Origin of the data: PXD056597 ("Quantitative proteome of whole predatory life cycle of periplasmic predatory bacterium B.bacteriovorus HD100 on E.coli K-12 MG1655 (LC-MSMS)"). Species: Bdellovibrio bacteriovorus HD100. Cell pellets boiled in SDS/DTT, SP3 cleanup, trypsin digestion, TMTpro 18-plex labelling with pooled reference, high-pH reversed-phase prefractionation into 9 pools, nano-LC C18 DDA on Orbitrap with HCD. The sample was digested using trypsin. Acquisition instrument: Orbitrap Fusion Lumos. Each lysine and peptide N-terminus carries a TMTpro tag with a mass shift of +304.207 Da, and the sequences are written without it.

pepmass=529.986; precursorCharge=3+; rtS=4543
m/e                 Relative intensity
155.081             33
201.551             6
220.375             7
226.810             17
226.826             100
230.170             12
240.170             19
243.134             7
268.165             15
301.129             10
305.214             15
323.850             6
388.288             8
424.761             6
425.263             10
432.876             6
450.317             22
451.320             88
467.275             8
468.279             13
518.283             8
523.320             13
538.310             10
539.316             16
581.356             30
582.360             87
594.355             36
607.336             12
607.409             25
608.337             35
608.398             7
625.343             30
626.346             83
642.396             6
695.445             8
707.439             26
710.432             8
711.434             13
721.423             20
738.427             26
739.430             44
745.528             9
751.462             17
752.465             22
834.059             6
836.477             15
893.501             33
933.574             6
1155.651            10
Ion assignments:
mz,ion
451.320,y1 +K
582.360,y2 +M
695.445,y3 +I
752.465,y4 +G
425.263,y5²⁺ +P
468.279,b1 +Y
539.316,b2 +A
626.346,b3 +S
739.430,b4 +L
836.477,b5 +P
893.501,b6 +G
608.337,b3-H2O
721.423,b4-H2O
711.434,a4
155.081,int PG
268.165,int LPG
305.214,intact tag
Sequence: YASLPGIMK - 0.99
Molecular formula: C61[13C]14H124N12[15N]4O18S
Theoretical neutral mass: 1586.9351 Da
Matched intensity: 52%
Bond coverage: 8 of 8
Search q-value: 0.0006
Source protein: Electron transfer flavoprotein subunit beta (etfB, Q6MRQ2)
Organism: Bdellovibrio bacteriovorus
Precursor neutral mass: 1586.936 Da